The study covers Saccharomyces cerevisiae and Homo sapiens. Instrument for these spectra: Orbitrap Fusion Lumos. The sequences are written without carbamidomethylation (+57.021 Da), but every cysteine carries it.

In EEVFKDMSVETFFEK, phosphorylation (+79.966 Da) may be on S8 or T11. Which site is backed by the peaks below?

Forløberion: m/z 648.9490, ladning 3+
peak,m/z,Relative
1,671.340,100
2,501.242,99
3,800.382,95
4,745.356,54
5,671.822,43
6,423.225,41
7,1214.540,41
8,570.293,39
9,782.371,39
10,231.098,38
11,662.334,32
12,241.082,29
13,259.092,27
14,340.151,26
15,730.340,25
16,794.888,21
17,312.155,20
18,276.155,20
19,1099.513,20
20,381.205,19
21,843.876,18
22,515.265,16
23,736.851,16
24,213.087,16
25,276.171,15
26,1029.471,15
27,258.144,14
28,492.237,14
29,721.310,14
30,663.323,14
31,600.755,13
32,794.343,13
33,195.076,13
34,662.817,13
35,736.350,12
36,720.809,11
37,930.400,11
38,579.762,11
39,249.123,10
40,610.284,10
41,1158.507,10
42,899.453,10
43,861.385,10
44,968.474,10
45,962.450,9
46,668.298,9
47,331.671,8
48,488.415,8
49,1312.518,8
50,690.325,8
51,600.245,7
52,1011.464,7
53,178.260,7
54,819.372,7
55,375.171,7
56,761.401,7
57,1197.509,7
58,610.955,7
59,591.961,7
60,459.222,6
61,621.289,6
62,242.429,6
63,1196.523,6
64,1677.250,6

What is seen for y5 at 671.340, y6 at 800.382 and y7 at 899.453 fits S8 and does not fit T11. The modification resides on S8; written in full, EEVFKDMS[+79.9663]VETFFEK.

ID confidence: firm
Peak assignments:
671.340 → y5
800.382 → y6
745.356 → y12-H3PO4^2
671.822 → y11-H3PO4^2
423.225 → y3
1214.540 → y10-H3PO4
570.293 → y4
782.371 → y6-H2O
231.098 → a2
241.082 → b2-H2O
259.092 → b2
340.151 → b3-H2O
730.340 → b6-H2O
794.888 → y13-H3PO4^2
276.155 → y2
1099.513 → y9-H3PO4
843.876 → y13^2
276.171 → int FK
258.144 → y2-H2O
721.310 → y11^2 isotope
794.343 → y12^2
720.809 → y11^2
249.123 → int TF
899.453 → y7
861.385 → b7-H2O
968.474 → y8-H3PO4
1312.518 → y10
375.171 → int KDM